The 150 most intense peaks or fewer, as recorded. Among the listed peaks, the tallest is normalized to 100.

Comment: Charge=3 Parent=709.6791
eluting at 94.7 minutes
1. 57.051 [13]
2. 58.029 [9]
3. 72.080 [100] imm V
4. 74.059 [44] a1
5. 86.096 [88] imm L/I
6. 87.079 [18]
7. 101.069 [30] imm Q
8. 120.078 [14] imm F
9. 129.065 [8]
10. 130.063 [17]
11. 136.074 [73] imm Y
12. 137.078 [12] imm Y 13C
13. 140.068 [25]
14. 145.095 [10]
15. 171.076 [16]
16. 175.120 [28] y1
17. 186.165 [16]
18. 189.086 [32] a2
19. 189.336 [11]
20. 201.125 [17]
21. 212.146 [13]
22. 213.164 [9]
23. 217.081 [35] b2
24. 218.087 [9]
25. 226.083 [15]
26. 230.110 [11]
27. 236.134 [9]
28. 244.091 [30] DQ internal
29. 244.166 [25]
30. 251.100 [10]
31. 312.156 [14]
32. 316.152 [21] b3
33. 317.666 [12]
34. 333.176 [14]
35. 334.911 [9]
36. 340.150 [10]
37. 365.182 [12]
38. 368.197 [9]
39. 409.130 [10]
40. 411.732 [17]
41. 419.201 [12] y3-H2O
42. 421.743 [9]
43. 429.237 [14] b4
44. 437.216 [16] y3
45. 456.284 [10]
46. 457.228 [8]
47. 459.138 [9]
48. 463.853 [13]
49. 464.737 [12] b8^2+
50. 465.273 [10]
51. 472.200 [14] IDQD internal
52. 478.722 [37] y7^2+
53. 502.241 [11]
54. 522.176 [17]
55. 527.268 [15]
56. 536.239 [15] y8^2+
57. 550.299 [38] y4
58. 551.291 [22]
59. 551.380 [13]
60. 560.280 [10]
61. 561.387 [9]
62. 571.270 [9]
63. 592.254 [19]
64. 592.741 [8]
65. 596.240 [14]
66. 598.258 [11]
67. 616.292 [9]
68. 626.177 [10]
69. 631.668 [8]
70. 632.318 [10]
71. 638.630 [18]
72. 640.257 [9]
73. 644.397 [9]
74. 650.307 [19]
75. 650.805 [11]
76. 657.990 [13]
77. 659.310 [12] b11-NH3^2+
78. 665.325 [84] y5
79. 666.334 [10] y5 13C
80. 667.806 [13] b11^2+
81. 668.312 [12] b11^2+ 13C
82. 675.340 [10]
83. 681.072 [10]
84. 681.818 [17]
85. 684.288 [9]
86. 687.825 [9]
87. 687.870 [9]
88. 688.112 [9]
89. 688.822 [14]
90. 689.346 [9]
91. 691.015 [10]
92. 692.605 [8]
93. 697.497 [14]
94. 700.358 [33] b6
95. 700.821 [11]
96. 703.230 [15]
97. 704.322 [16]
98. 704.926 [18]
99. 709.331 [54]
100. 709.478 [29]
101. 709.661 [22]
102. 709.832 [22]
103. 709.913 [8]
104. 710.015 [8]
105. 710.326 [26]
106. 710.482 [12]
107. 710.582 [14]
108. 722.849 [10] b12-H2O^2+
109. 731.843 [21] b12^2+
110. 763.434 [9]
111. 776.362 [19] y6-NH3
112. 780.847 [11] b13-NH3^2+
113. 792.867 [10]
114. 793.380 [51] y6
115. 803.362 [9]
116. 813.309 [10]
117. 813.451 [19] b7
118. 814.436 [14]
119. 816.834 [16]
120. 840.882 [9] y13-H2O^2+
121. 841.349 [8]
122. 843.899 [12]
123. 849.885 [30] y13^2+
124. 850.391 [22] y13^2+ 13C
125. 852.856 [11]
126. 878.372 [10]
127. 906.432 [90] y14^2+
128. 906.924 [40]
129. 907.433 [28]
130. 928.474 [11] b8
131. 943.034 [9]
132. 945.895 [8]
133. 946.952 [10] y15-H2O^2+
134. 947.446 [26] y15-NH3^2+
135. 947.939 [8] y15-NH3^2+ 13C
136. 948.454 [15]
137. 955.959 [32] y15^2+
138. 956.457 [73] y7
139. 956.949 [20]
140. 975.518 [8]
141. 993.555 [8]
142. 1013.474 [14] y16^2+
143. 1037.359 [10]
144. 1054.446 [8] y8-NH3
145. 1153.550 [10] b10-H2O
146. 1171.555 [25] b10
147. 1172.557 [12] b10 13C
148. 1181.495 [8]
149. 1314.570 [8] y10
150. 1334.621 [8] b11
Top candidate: TDVLDRIDQDYQDIFDR
Confidence in the match: 0.90
PTMs: none
Elemental formula: C91H139N25O34
Monoisotopic mass: 2125.9916 Da
Cleavages seen: 14 of 16
From protein: Adhesin (znuA, I3R775)
Measured neutral mass: 2126.015 Da
Order not shown by the fragments: D5-R6, F15-D16

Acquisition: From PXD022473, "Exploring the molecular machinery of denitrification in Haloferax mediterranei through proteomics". The sample derives from Haloferax mediterranei ATCC 33500. Experimental condition: strain: R-4 (ATCC 33500); material: membrane fraction (detergent micelles); genotype: wild type; treatment: anaerobic with 50 mM nitrate (denitrifying); time: 6 days anaerobic incubation; medium: 20% salt water with 0.5% yeast extract; extract: Triton X-100 solubilised membrane proteins; method: reversed-phase peptide LC, positive ESI QTOF, Auto MS/MS. Digestion protease: trypsin. Fragmentation was done with CID.